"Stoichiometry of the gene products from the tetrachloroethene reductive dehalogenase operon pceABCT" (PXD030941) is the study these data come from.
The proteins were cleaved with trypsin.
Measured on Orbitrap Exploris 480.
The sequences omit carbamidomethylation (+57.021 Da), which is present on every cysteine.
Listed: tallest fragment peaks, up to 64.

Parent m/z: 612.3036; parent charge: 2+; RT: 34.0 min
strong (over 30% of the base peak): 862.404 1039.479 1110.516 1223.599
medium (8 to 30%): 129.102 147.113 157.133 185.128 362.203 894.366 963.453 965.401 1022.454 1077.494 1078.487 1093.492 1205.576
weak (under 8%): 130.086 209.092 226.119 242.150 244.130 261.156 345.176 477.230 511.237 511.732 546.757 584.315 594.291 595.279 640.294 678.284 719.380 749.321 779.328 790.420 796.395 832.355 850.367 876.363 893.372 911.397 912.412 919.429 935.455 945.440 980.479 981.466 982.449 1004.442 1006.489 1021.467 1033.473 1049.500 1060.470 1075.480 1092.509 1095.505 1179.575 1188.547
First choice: LAGADRYDTNK
Chance of being right: 99%
Mods: none
Elemental formula: C51H82N16O19
Calculated monoisotopic mass: 1222.5942 Da
Share of listed intensity explained: 79%
Cleavages seen: 9 of 10
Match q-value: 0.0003
Neutral mass: 1222.593 Da
Residues the ladder does not order: A4-D5
Fragment matches: y1 at 147.113; y2 at 261.156; y3 at 362.203; y4 at 477.230; y5 at 640.294; y6 at 796.395; y8 at 982.449; y9 at 1039.479; y10 at 1110.516; b2 at 185.128; b3 at 242.150; b6 at 584.315; b8 at 862.404; b9 at 963.453; b10 at 1077.494; y1-18 at 129.102; y1-17 at 130.086; y2-17 at 244.130; y3-17 at 345.176; y9-18 at 1021.467; y9-17 at 1022.454; y9-18(2+) at 511.237; y9-17(2+) at 511.732; y10-18 at 1092.509; y10-17 at 1093.492; y10-18(2+) at 546.757; b9-18 at 945.440; b10-17 at 1060.470; a2 at 157.133; a9 at 935.455; a10 at 1049.500; p at 1223.599